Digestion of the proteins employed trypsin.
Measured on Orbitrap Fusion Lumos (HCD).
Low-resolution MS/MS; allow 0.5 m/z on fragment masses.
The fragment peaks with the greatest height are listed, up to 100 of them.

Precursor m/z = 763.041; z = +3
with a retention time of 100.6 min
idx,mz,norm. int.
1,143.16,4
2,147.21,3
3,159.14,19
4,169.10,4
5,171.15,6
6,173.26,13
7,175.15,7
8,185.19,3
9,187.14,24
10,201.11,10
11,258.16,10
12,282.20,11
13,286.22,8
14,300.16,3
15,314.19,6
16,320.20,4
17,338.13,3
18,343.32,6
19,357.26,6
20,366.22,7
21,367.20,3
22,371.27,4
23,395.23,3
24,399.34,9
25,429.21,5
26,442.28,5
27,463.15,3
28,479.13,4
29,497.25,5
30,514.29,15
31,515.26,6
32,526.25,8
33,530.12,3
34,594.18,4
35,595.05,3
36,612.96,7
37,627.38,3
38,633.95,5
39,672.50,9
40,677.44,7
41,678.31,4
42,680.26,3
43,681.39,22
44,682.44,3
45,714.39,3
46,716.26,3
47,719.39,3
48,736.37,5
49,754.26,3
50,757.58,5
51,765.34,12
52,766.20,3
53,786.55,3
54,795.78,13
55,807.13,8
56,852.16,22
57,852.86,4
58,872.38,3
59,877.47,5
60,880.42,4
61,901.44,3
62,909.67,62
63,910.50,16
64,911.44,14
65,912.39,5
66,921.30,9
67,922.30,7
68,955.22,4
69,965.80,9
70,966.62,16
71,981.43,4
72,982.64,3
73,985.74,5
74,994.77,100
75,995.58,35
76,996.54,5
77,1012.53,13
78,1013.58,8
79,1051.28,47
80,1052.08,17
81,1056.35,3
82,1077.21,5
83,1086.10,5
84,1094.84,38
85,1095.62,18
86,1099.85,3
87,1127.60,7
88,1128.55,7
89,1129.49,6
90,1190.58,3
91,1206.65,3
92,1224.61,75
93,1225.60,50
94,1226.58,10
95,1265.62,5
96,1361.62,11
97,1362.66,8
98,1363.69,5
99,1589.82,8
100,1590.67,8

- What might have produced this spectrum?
  VSLGIDIC[Nethylmaleimide]HPDTFSYPIER
P(correct): 99%
Other candidates: none

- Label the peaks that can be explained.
  - y1, 175.15
- y4, 514.29
- y5, 677.44
- y7, 911.44
- y8, 1012.53
- y9, 1127.60
- y10, 1224.61
- y10 2+, 612.96
- y11, 1361.62
- y11 2+, 681.39
- y12, 1589.82
- y12 2+, 795.78
- y13 2+, 852.16
- y14 2+, 909.67
- y15 2+, 965.80
- y16 2+, 994.77
- y17 2+, 1051.28
- y18 2+, 1094.84
- b2, 187.14
- b3, 300.16
- b4, 357.26
- y2-H2O, 286.22
- y3-H2O, 399.34
- y4-NH3, 497.25
- y11-H2O 2+, 672.50
- b2-H2O, 169.10
- b3-H2O, 282.20
- a2, 159.14
- a5, 442.28
- y4 M+1, 515.26
- y7 M+1, 912.39
- y8 M+1, 1013.58
- y10 M+1, 1225.60
- y11 M+1, 1362.66
- y12 M+1, 1590.67

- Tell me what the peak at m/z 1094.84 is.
  The annotation at m/z 1094.84 is y18 2+, which stands for the last 18 residues (SLGIDICHPDTFSYPIER), charge 2+.

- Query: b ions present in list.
  b2, b3 and b4.

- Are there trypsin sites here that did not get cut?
  None.